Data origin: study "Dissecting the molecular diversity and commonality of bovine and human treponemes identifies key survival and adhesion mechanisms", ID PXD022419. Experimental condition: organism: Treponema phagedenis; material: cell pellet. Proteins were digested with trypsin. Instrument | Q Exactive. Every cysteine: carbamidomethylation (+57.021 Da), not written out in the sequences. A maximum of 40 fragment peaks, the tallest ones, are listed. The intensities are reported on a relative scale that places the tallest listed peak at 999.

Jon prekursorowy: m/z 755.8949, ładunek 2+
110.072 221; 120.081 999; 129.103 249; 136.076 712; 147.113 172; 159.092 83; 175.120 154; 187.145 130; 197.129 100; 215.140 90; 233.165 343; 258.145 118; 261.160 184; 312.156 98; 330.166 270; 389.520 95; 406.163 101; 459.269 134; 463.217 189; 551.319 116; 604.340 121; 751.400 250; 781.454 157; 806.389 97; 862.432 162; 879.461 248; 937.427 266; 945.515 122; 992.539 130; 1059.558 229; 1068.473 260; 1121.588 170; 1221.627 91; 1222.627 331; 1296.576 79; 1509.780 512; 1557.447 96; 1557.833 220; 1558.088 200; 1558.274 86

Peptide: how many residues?
The peptide has 12 residues.

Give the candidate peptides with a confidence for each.
1. LFEEIQAEYIQK | confident

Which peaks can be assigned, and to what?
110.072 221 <none>; 120.081 999 <imm F>; 129.103 249 <y1-H2O>; 136.076 712 <imm Y>; 147.113 172 <y1>; 159.092 83 <none>; 175.120 154 <none>; 187.145 130 <none>; 197.129 100 <none>; 215.140 90 <none>; 233.165 343 <a2>; 258.145 118 <y2-NH3>; 261.160 184 <b2>; 312.156 98 <none>; 330.166 270 <none>; 389.520 95 <none>; 406.163 101 <int(FEE)>; 459.269 134 <none>; 463.217 189 <none>; 551.319 116 <y4>; 604.340 121 <none>; 751.400 250 <y6>; 781.454 157 <none>; 806.389 97 <none>; 862.432 162 <y7-NH3>; 879.461 248 <y7>; 937.427 266 <none>; 945.515 122 <none>; 992.539 130 <y8>; 1059.558 229 <none>; 1068.473 260 <none>; 1121.588 170 <y9>; 1221.627 91 <none>; 1222.627 331 <none>; 1296.576 79 <none>; 1509.780 512 <none>; 1557.447 96 <none>; 1557.833 220 <none>; 1558.088 200 <none>; 1558.274 86 <none>
Probably mixed in: LTDLMMETLSNDK (2+, m/z 755.86): 215.140: b2, 330.166: b3, 463.217: y4, 806.389: y7, 937.427: y8, 1068.473: y9, 1296.576: y11